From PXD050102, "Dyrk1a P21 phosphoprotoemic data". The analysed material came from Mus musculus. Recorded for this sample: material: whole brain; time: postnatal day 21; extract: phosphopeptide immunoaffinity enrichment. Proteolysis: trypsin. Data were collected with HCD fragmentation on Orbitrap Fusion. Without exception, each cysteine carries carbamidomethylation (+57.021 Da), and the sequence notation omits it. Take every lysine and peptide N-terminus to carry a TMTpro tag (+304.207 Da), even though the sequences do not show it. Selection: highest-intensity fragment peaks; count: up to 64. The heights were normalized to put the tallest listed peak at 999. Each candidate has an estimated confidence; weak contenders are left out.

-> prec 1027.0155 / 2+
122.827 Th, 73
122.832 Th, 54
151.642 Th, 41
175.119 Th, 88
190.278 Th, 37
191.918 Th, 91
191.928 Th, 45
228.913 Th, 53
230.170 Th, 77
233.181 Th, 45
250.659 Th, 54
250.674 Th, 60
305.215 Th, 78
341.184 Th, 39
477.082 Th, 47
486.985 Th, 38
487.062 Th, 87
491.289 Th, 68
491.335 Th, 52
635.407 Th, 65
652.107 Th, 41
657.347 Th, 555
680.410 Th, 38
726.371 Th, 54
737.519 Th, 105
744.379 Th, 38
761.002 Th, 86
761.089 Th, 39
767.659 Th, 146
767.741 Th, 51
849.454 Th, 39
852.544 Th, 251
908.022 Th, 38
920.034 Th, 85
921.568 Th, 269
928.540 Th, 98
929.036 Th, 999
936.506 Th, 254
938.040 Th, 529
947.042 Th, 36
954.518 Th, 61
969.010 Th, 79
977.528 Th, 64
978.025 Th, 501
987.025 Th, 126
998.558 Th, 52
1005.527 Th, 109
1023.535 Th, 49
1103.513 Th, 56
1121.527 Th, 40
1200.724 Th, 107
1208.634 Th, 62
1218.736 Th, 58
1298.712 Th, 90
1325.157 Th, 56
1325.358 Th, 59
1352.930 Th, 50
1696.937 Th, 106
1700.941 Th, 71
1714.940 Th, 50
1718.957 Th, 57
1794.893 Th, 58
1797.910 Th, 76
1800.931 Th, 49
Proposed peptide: KDS[Phospho]PIS[Phospho]PHFTR, probability 98%
Calculated monoisotopic mass: 2052.0092 Da | Bonds covered: 4 of 10 | Neutral mass: 2052.016 Da | Residues whose order the peaks leave open: S3-S6, P7-T10
Ions assigned: 657.347 = y5; 978.025 = parent-H3PO4²⁺; 921.568 = b3-H3PO4; 936.506 = y8-H3PO4; 852.544 = b2; 737.519 = b1; 1298.712 = b6-H3PO4; 175.119 = y1; 305.215 = intact tag; 1103.513 = y9-H3PO4; 726.371 = y6-H3PO4